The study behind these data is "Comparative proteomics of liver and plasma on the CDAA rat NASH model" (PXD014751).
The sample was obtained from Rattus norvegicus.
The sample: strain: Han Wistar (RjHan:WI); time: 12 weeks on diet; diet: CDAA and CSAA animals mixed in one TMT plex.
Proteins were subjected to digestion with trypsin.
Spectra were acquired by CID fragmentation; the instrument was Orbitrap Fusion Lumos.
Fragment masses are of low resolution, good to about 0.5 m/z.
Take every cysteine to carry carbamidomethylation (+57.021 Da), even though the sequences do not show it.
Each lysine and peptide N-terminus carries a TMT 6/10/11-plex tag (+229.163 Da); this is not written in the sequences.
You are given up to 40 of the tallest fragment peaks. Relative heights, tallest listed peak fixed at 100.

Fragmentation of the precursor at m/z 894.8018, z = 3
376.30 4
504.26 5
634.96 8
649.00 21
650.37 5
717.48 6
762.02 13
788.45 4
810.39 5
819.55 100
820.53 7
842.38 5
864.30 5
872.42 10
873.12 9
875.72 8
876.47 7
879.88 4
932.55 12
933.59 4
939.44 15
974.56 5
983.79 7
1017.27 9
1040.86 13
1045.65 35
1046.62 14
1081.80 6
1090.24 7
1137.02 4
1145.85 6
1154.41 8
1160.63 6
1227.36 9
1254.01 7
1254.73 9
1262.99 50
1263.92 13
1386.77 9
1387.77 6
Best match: YQECEKPEDLGSANVQK - secure, 99%
Formula: C107[13C]12H191N26[15N]3O38S
Monoisotopic mass: 2681.3939 Da
Share of listed intensity explained: 66%
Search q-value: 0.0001
Measured neutral mass: 2681.384 Da
Residues the ladder does not order: Y1-E3, P7-E8, G11-S12
Peak annotations:
mz,ion
376.30,y1
649.00,b6^2+
650.37,b3
717.48,y4
762.02,b8^2+
788.45,y5
810.39,b4
819.55,b9^2+
872.42,y12^2+
875.72,y6 or b10^2+
932.55,y7
933.59,y7 isotope
939.44,b5
974.56,b13-H2O^2+
983.79,b13^2+
1017.27,y14^2+
1040.86,b14^2+
1045.65,y8
1046.62,y8 isotope
1090.24,b15^2+
1160.63,y9
1386.77,y11
1387.77,y11 isotope